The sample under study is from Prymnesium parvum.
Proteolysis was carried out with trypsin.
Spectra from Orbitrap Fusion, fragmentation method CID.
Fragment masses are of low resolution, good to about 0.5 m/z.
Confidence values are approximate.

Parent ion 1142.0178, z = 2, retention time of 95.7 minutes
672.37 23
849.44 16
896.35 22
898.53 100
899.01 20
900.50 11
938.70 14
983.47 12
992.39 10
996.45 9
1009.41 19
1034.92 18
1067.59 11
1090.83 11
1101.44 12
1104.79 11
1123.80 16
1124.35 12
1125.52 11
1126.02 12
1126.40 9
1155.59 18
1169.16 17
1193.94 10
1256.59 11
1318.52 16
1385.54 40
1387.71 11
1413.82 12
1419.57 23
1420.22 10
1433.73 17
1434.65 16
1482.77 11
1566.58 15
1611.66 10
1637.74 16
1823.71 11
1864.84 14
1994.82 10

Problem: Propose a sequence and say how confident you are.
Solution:
#1 LC(cam)ADGEAFTYQEPEGPVFPR | high

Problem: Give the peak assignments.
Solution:
mz,ion
672.37,y6
898.53,y8
996.45,y18-H2O++
1009.41,y9-H2O
1155.59,y10
1256.59,b11
1318.52,y11
1385.54,b12
1419.57,y12
1482.77,b13
1566.58,y13
1611.66,b14
1637.74,y14
1823.71,y16
1864.84,b17
1994.82,b18-NH3